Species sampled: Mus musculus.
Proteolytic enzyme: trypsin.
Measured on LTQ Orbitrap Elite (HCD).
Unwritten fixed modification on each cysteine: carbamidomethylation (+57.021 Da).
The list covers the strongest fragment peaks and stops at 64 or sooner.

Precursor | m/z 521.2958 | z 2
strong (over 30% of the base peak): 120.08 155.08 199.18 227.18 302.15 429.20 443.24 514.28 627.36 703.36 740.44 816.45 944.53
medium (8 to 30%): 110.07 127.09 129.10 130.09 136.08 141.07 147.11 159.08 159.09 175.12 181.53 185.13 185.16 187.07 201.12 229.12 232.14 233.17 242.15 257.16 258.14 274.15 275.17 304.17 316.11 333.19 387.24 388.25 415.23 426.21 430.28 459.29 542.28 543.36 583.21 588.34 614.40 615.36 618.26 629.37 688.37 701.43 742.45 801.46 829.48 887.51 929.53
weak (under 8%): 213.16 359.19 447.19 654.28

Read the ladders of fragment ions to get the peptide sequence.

Taking the precursor at m/z 521.2958 with its charge of 2+, we get a neutral mass of 1040.577 Da.

For the y series, read from the C-terminus and start from water plus a proton (19.018):
y1 175.12: +156.10 = R
y2 232.14: +57.02 = G
y4 443.24: +211.10 = possibly N + P (order not shown)
y5 514.28: +71.04 = A
y6 627.36: +113.08 = L/I
y7 740.44: +113.08 = L/I
y8 887.51: +147.07 = F
y9 944.53: +57.02 = G
Last y ion to whole peptide (MH+): 97.05 = P

b ions in order from the N-terminus, measured from a proton (1.007):
b2 155.08: +154.07 = possibly G + P (order not shown)
b3 302.15: +147.07 = F
b4 415.23: +113.08 = L/I

These steps get as far as PGFLLA[gap 211.10]GR, leaving the gaps open. L = Leu or Ile.

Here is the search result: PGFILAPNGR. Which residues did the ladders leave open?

211.10 Da is PN, whose residues add up to 211.096.
The whole peptide comes to 1040.577 Da, against 1040.577 measured.

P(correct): 99%
Explained peaks: [(120.08, "imm F"), (127.09, "a2"), (155.08, "b2"), (175.12, "y1"), (185.13, "LA internal"), (199.18, "IL-28 internal"), (227.18, "IL internal"), (232.14, "y2"), (274.15, "a3"), (302.15, "b3"), (387.24, "a4"), (415.23, "b4"), (426.21, "y4-17"), (443.24, "y4"), (514.28, "y5"), (627.36, "y6"), (740.44, "y7"), (887.51, "y8"), (944.53, "y9")]